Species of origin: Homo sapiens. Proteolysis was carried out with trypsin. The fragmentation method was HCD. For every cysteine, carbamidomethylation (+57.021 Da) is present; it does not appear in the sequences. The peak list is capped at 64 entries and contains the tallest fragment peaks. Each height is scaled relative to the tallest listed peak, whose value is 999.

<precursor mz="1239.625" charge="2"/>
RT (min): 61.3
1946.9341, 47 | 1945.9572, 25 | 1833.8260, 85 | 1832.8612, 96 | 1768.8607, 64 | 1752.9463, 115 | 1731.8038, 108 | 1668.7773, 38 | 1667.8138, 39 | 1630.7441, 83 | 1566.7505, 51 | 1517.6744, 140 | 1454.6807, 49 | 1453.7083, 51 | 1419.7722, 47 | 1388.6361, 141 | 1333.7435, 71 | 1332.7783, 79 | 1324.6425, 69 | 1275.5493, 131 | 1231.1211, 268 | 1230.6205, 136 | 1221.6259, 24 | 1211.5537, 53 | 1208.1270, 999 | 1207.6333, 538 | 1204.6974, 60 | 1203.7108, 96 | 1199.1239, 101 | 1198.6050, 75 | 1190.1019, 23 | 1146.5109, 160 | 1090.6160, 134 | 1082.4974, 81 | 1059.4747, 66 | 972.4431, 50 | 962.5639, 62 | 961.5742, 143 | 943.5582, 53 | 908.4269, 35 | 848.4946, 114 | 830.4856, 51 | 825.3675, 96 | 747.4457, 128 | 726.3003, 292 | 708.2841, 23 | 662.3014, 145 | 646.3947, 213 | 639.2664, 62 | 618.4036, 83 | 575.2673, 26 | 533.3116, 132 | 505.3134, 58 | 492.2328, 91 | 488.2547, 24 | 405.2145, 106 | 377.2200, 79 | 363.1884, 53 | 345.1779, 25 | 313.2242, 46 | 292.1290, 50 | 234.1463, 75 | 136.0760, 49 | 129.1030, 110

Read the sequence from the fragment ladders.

Precursor m/z = 1239.625, charge = 2+, neutral mass = 2477.235 Da.

Reading the y ions from the C-terminus, with water plus a proton (19.018) as the start:
y2 234.1463: +215.1285 = maybe K + S; order not shown
y3 363.1884: +129.0421 = E
y4 492.2328: +129.0444 = E
y5 639.2664: +147.0336 = M(+15.99)
y6 726.3003: +87.0339 = S
y7 825.3675: +99.0672 = V
y8 972.4431: +147.0756 = F
y9 1059.4747: +87.0316 = S
y10 1146.5109: +87.0362 = S
y11 1275.5493: +129.0384 = E
y12 1388.6361: +113.0868 = L/I
y13 1517.6744: +129.0383 = E
y14 1630.7441: +113.0697 = L/I
y15 1731.8038: +101.0597 = T
y16 1832.8612: +101.0574 = T
y17 1945.9572: +113.0960 = L/I
Step from the last y ion to MH+: 532.29 = a gap, not read here

b ladder, read from the N-terminal end, beginning with a proton (1.007):
b? 313.2242: +312.2169 = perhaps R + R
b? 533.3116: +220.0874 = maybe G + Y; order not shown
b? 646.3947: +113.0831 = L/I
b? 747.4457: +101.0510 = T
b? 848.4946: +101.0489 = T
b? 961.5742: +113.0796 = L/I
b? 1090.6160: +129.0418 = E
b? 1203.7108: +113.0948 = L/I
b? 1419.7722: +216.0614 = maybe D + T, or E + S; order not shown
b? 1752.9463: +333.1741 = a gap, not read here

Result: [312.2169][220.0874]LTTLELESSFVSM(+15.99)EE[215.1285], incomplete where a mass is shown. I and L are not distinguished.

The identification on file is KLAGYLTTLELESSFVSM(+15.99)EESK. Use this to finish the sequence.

312.2169: KLA, 312.216 by calculation
220.0874: GY, 220.085 by calculation
215.1285: SK, 215.127 by calculation
Total: 2477.225 Da calculated, 2477.235 Da from the precursor.

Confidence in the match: 0.99
Matched peaks: 129.1030 [y1-H2O], 136.0760 [Y immonium], 234.1463 [y2], 292.1290 [internal-AGY], 313.2242 [b3], 345.1779 [y3-H2O], 363.1884 [y3], 405.2145 [internal-LAGY], 492.2328 [y4], 505.3134 [a5], 533.3116 [b5], 575.2673 [y5-CH4SO], 618.4036 [a6], 639.2664 [y5], 646.3947 [b6], 662.3014 [y6-CH4SO], 708.2841 [y6-H2O], 726.3003 [y6], 747.4457 [b7], 825.3675 [y7], 830.4856 [b8-H2O], 848.4946 [b8], 908.4269 [y16-NH3++], 943.5582 [b9-H2O], 961.5742 [b9], 972.4431 [y8], 1059.4747 [y9], 1090.6160 [b10], 1146.5109 [y10], 1203.7108 [b11], 1207.6333 [precursor-CH4SO++], 1208.1270 [precursor-CH4SO++ 13C], 1211.5537 [y11-CH4SO], 1230.6205 [precursor-H2O++], 1231.1211 [precursor-NH3++], 1275.5493 [y11], 1388.6361 [y12], 1419.7722 [b13], 1517.6744 [y13], 1630.7441 [y14], 1667.8138 [y15-CH4SO], 1731.8038 [y15], 1752.9463 [b16], 1768.8607 [y16-CH4SO], 1832.8612 [y16], 1945.9572 [y17]